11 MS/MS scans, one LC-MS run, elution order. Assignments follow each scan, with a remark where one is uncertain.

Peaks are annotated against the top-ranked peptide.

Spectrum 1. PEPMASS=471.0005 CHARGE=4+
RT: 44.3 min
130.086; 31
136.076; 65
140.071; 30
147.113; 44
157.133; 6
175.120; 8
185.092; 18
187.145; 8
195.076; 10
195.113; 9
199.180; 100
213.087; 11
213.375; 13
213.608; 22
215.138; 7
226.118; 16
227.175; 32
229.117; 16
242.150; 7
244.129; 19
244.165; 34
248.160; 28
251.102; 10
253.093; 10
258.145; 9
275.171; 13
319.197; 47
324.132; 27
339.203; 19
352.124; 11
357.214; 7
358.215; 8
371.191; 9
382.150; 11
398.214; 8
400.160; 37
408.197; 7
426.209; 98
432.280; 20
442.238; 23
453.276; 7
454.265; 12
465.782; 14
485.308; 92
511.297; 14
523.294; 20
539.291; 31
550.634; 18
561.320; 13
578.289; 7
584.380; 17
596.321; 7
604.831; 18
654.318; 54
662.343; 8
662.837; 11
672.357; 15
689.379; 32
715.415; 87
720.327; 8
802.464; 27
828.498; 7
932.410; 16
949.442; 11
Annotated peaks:
y1	147.113
y2	248.160
y3	319.197
y4	432.280
y5	561.320
y6	689.379
y7	802.464
y8++	465.782
y9++	523.294
y10++	604.831
y11++	662.343
y14+++	550.634
y1-NH3	130.086
y6-NH3	672.357
y10-NH3++	596.321
b2-H2O	213.087
b4-H2O	426.209
b4-H2O++	213.608
b5-H2O	539.291
b6-H2O	654.318
b8-H2O	932.410
int(LD)	229.117
int(IQ)	242.150
int(DK)	244.129
int(DKI)	357.214
int(IQE)	371.191
int(GRLD)	442.238
immonium Y	136.076
Peptide: ETGRLDYDKIQEIATK selected as M+1, 0.99
Observed mass: 1879.973 Da (M+1 peak)
Stretches of unproven order: E1-T2, G3-L5

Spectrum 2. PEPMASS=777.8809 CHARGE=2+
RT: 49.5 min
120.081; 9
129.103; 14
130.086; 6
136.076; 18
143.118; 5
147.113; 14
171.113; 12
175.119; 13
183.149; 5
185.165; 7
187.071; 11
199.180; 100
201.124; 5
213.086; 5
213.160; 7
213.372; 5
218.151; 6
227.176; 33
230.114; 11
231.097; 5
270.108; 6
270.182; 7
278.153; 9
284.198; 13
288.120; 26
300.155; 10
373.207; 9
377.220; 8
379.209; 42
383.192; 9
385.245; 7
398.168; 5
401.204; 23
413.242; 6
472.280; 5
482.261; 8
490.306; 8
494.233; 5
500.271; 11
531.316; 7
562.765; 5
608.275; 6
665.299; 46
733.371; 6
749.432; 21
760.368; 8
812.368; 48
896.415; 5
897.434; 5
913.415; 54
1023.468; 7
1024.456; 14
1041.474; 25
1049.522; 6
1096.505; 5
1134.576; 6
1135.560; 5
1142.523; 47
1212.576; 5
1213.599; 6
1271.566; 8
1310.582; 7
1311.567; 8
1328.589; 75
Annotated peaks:
y1	175.119
y3	379.209
y4	494.233
y5	608.275
y6	665.299
y7	812.368
y8	913.415
y9	1041.474
y10	1142.523
y11	1271.566
y12	1328.589
b2	227.176
b3	284.198
b4	413.242
y9-H2O	1023.468
y9-NH3	1024.456
y10-H2O++	562.765
y12-H2O	1310.582
y12-NH3	1311.567
a2	199.180
a4	385.245
int(IG-CO)	143.118
int(IG)	171.113
int(GE)	187.071
int(ET-H2O)	213.086
int(TQ)	230.114
int(ET)	231.097
int(GET-H2O)	270.108
int(GET)	288.120
int(IGE)	300.155
int(IGET)	401.204
immonium F	120.081
Peptide: LIGETQTFGNN(deam)GFR, 0.99
Error: -0.1 ppm
Observed mass: 1553.747 Da
Stretches of unproven order: G12-F13

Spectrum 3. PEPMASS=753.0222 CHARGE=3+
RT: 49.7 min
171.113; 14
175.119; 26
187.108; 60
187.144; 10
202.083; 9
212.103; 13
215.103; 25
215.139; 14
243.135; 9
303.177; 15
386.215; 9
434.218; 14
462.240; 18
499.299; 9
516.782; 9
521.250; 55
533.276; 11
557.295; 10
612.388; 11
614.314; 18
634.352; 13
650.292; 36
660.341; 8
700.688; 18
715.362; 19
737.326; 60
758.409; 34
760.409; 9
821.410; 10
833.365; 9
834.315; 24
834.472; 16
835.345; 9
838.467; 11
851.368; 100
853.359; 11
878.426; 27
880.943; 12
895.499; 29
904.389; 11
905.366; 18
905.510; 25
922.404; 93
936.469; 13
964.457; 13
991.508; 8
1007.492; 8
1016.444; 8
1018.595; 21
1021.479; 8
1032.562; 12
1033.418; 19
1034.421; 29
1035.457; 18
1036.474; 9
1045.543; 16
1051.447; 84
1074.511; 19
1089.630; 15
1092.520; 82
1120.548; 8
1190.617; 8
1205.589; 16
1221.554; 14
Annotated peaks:
y1	175.119
y2	303.177
y3	434.218
y4	521.250
y5	650.292
y6	737.326
y8	922.404
y9	1051.447
y11	1221.554
y18++	1021.479
b2	215.103
b8	964.457
b10	1092.520
y8-H2O	904.389
y9-NH3	1034.421
b7-H2O	833.365
b10-H2O	1074.511
a2	187.108
a8	936.469
int(GI)	171.113
int(NS)	202.083
int(IE-CO)	215.139
int(IE)	243.135
Peptide: DVYTKEDLAGIEANSESMQR selected as M+1, 0.99
Observed mass: 2256.045 Da (M+1 peak)
Stretches of unproven order: D1-V2, Y3-L8, A13-N14

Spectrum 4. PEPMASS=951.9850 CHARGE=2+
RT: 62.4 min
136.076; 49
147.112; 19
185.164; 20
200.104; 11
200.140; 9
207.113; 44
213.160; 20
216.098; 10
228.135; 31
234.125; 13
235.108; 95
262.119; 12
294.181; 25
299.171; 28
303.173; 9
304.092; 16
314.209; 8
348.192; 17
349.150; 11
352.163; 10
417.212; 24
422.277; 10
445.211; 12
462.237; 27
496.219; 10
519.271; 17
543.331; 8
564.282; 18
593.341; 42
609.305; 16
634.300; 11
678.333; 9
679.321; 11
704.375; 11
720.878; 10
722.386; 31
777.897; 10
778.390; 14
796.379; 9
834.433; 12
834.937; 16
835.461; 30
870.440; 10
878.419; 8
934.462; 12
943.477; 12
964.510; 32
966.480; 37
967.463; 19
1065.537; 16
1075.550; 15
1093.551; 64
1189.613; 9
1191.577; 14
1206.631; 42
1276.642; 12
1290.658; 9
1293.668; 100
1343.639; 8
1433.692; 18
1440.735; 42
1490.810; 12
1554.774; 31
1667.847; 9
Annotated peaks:
y1	147.112
y2	294.181
y3	422.277
y5	593.341
y6	722.386
y7	835.461
y8	964.510
y9	1093.551
y10	1206.631
y11	1293.668
y12	1440.735
y12++	720.878
y13	1554.774
y13++	777.897
y14	1667.847
y14++	834.433
b2	235.108
b3	348.192
b4	462.237
b5	609.305
y6-H2O	704.375
y9-H2O	1075.550
y10-NH3	1189.613
y11-NH3	1276.642
b4-NH3	445.211
b6-H2O	678.333
b14-NH3++	796.379
a2	207.113
int(LN-CO)	200.140
int(LN)	228.135
int(NF-CO)	234.125
int(NF)	262.119
int(ALN)	299.171
int(NFS)	349.150
immonium Y	136.076
y14++ 13C	834.937
Peptide: YALNFSIEEIEGNKFK selected as M+1, 0.99
Observed mass: 1901.955 Da (M+1 peak)
Stretches of unproven order: Y1-A2, G12-N13

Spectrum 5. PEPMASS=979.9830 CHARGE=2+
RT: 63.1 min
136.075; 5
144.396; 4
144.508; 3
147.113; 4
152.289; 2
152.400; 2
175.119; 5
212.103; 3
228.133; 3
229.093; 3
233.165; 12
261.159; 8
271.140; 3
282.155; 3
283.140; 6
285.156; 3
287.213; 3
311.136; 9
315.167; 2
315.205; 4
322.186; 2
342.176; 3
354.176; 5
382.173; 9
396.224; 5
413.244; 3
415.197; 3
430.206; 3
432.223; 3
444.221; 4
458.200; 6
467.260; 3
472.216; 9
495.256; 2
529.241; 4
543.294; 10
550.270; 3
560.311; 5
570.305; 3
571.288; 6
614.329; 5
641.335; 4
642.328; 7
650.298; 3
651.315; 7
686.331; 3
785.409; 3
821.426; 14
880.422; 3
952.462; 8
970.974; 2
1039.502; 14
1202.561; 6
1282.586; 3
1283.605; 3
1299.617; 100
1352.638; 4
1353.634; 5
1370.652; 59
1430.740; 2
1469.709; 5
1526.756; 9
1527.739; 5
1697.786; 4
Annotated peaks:
y1	175.119
y2	322.186
y4	550.270
y5	651.315
y7	821.426
y8	952.462
y9	1039.502
y10	1202.561
y11	1299.617
y12	1370.652
y13	1469.709
y14	1526.756
y16	1697.786
b2	261.159
b4	432.223
y11-NH3	1282.586
y12-H2O	1352.638
y12-NH3	1353.634
b4-NH3	415.197
b5-NH3	472.216
b6-H2O	570.305
b6-NH3	571.288
b7-H2O	641.335
b7-NH3	642.328
a2	233.165
precursor-NH3++	970.974
int(GVA)	228.133
int(NN)	229.093
int(NGV)	271.140
int(LGN)	285.156
int(LGNG)	342.176
immonium Y	136.075
Peptide: FLGNGVAPYSMGLTNNFR selected as M+1, 0.99
Observed mass: 1957.951 Da (M+1 peak)
Stretches of unproven order: F1-L2, G3-N4, G12-L13

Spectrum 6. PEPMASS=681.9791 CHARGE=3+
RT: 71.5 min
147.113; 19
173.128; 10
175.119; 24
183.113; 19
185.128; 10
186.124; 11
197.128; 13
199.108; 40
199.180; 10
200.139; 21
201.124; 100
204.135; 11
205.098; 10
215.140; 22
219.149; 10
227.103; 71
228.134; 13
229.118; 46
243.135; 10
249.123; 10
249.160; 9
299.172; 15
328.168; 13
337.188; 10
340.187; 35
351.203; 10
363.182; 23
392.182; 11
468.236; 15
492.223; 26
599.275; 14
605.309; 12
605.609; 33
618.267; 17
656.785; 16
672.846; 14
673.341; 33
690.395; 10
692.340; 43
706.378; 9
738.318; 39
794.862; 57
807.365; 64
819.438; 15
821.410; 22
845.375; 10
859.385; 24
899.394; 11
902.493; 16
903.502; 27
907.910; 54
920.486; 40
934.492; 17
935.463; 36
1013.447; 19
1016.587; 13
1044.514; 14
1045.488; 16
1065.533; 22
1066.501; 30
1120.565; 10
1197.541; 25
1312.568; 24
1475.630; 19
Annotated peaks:
y1	175.119
y3	363.182
y4	492.223
y5	605.309
y6	692.340
y7	807.365
y8	935.463
y8++	468.236
y9	1066.501
y10	1197.541
y10++	599.275
y11	1312.568
y11++	656.785
y12	1475.630
y12++	738.318
y13++	794.862
y14++	859.385
y15++	907.910
y15+++	605.609
b2	229.118
y15-NH3++	899.394
a2	201.124
int(EP-CO)	199.108
int(EL-CO)	215.140
int(EP)	227.103
int(EL)	243.135
int(PEL)	340.187
int(LYD)	392.182
Peptide: VEPELYDMMKDSIEMGR selected as M+1, 0.99
Observed mass: 2042.915 Da (M+1 peak)
Stretches of unproven order: V1-E2, M15-G16

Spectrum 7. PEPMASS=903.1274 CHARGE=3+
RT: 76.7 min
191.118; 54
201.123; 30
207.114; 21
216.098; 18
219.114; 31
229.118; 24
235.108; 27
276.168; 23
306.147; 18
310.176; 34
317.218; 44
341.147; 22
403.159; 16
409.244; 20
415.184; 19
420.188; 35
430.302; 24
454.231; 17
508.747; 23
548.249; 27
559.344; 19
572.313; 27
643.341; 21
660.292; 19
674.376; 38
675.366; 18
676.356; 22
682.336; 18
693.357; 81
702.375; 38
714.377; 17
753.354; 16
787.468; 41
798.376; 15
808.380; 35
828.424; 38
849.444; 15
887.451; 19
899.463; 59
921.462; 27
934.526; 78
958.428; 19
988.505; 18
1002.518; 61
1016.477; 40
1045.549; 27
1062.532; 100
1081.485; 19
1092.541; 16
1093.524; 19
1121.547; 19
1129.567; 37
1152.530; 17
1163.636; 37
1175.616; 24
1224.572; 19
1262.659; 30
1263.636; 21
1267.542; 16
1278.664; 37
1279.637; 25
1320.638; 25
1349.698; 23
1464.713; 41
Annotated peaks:
y3	317.218
y4	430.302
y5	559.344
y6	674.376
y7	787.468
y8	934.526
y10	1163.636
y11	1278.664
y12	1349.698
y13	1464.713
b2	219.114
b3	306.147
b4	420.188
b5	548.249
b9	1016.477
b9++	508.747
b10	1129.567
y9-NH3	1045.549
b4-NH3	403.159
a2	191.118
int(PQD)	341.147
int(LDAD)	415.184
int(PQDI)	454.231
Peptide: AFSNQKPQDILDADTQFIDEIGLK selected as M+1, 0.99
Observed mass: 2706.360 Da (M+1 peak)
Stretches of unproven order: A1-F2, K6-D9, T15-Q16, G22-K24

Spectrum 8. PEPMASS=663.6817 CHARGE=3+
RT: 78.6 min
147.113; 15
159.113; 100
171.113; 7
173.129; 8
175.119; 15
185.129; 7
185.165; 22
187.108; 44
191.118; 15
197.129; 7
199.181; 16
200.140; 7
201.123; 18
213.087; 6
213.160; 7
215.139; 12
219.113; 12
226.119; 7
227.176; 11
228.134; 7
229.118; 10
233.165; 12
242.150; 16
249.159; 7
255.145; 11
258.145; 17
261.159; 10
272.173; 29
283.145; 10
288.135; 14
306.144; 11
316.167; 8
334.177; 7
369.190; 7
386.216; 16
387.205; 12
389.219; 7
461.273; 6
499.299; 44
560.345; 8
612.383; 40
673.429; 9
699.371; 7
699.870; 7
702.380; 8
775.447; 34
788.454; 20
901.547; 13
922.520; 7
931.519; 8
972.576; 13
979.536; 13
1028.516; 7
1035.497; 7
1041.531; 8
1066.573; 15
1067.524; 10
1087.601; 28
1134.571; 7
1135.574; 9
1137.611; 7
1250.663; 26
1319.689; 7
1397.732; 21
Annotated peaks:
y1	147.113
y4	461.273
y5	560.345
y6	673.429
y7	788.454
y8	901.547
y9	972.576
y10	1087.601
y11	1250.663
y12	1397.732
y12++	699.371
b2	187.108
b3	258.145
y7-NH3++	386.216
b4-H2O	387.205
a2	159.113
int(AFS-H2O)	288.135
int(AFS)	306.144
int(FSV-H2O)	316.167
int(FSV)	334.177
y12++ 13C	699.870
Peptide: SVAFSVFYDAIDIVDAKK selected as M+1, 0.99
Observed mass: 1988.023 Da (M+1 peak)
Stretches of unproven order: S1-V2, F4-V6, D15-K17

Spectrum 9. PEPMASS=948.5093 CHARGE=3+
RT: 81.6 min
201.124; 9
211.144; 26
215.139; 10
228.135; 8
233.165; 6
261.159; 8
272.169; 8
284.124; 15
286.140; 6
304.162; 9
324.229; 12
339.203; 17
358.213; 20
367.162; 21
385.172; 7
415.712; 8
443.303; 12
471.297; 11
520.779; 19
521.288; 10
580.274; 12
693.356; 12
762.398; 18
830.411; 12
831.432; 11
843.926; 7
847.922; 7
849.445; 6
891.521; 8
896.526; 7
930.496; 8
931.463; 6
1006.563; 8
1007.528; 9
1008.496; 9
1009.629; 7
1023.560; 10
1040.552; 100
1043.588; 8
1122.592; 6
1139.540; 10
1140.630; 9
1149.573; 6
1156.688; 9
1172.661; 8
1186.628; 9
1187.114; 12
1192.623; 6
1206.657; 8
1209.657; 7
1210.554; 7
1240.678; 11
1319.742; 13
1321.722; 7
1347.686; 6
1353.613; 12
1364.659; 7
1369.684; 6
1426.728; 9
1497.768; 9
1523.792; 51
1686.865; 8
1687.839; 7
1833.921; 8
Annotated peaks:
y2	304.162
y4	580.274
y5	693.356
y6	830.411
y6++	415.712
y8	1040.552
y8++	520.779
y10	1240.678
y12	1426.728
y13	1523.792
y13++	762.398
y14	1686.865
y14++	843.926
y15	1833.921
y20++	1186.628
b2	211.144
b3	324.229
b4	471.297
b8	896.526
b10	1156.688
b11	1319.742
y9-NH3	1122.592
a4	443.303
int(SI)	201.124
int(LF-CO)	233.165
int(LF)	261.159
int(PGE)	284.124
int(PLQ)	339.203
int(PLF)	358.213
int(PGET)	385.172
Peptide: LPLFPLQSIFYPGETVPLHIFEER selected as M+1, 0.98
Observed mass: 2842.506 Da (M+1 peak)
Stretches of unproven order: L1-P2, P5-S8, G13-E14, T15-V16, P17-L18, F21-E22, E23-R24

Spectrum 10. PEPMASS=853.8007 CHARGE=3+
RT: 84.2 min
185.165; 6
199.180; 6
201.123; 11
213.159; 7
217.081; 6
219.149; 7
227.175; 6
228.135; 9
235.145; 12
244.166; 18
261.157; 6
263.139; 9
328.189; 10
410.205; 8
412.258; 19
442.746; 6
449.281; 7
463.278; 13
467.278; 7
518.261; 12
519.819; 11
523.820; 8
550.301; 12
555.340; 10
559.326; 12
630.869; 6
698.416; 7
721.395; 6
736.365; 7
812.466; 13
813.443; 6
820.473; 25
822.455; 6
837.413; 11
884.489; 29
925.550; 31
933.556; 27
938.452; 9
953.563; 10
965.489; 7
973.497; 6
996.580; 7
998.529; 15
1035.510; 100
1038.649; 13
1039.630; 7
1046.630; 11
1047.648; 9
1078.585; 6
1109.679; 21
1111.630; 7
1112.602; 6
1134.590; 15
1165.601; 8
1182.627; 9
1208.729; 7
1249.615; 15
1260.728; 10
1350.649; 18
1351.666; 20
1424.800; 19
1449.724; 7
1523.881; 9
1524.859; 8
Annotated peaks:
y4	550.301
y6	736.365
y7	837.413
y8	938.452
y9	1035.510
y9++	518.261
y10	1134.590
y11	1249.615
y12	1350.649
y13	1449.724
b2	201.123
b6	698.416
b8	812.466
b9	925.550
b9++	463.278
b10	1038.649
b10++	519.819
b11	1109.679
b11++	555.340
b12	1208.729
b14	1424.800
b15	1523.881
b21++	1078.585
y7-H2O++	410.205
int(II-CO)	199.180
int(TD)	217.081
int(II)	227.175
int(IGG)	228.135
Peptide: SLRDIIGGILAVTDVPTTADFLDR selected as M+1, 0.99
Observed mass: 2558.380 Da (M+1 peak)
Stretches of unproven order: S1-L2, R3-I6, A19-D20, L22-R24

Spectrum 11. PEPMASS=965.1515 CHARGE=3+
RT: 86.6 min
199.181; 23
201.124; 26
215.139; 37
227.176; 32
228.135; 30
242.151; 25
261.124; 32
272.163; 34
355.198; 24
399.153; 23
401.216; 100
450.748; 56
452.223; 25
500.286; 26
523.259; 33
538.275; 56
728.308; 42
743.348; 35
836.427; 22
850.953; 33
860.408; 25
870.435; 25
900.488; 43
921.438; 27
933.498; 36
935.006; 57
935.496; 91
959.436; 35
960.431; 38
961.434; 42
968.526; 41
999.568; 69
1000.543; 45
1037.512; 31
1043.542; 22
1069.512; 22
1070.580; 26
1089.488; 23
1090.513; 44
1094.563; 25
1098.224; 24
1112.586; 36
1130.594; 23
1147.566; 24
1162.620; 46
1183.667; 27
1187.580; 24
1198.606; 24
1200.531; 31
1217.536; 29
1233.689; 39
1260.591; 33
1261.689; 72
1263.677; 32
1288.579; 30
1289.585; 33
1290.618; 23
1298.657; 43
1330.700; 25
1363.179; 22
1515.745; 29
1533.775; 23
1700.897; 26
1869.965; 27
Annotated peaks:
y3	401.216
y4	538.275
y8	968.526
y13	1515.745
y19++	1037.512
b3	272.163
y4-NH3++	261.124
b4-H2O	355.198
b12-H2O	1187.580
Peptide: TGLTFDALSAVETAADM(ox)TLGFLLHPER selected as M+1, 0.60 or other, 0.40
Observed mass: 2892.433 Da (M+1 peak)

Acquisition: The sample was obtained from Maribacter sp. MAR_2009_72. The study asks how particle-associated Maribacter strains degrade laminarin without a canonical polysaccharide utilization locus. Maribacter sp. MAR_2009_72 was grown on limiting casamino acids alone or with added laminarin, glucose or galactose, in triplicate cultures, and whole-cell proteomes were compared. Recorded for this sample: strain: MAR_2009_72 (DSM 29384); material: cells; medium: HaHa_100V with 0.3 g/L casamino acids; treatment: galactose; dose: 2 g/L; time: harvest at OD600 0.25. Cleavage enzyme: trypsin. The instrument in this experiment was Q Exactive HF; ions were fragmented by HCD.